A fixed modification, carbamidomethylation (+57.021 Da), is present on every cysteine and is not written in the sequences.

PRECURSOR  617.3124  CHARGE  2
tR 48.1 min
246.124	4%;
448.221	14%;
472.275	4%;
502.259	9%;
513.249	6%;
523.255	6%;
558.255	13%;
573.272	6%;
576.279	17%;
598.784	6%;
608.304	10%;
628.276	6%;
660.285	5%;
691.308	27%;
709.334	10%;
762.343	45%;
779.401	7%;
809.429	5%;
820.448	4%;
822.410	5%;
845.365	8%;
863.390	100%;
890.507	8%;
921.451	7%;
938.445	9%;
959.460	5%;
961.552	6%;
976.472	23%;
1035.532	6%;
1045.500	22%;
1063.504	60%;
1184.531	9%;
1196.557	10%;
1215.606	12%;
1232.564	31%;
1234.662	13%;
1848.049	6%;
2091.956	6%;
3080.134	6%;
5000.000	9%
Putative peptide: GISLTADQWDK [0.99]
Formula: C54H84N14O19 | Error: +5.3 ppm | Intensity explained: 60% | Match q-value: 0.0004 | Observed mass: 1232.610 Da | Order not shown by the fragments: G1-I2, W9-K11
Assigned peaks: 448.221 y3 | 472.275 b5 | 523.255 y9-H2O(2+) | 576.279 y4 | 608.304 prec-H2O(2+) | 691.308 y5 | 762.343 y6 | 845.365 y7-H2O | 863.390 y7 | 959.460 y8-NH3 | 976.472 y8 | 1045.500 y9-H2O | 1063.504 y9

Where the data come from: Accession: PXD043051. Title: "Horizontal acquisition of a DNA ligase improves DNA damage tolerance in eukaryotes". Source species: Adineta vaga. Sample conditions: material: whole animal soluble protein extract. Enzyme: trypsin. The instrument was timsTOF Pro.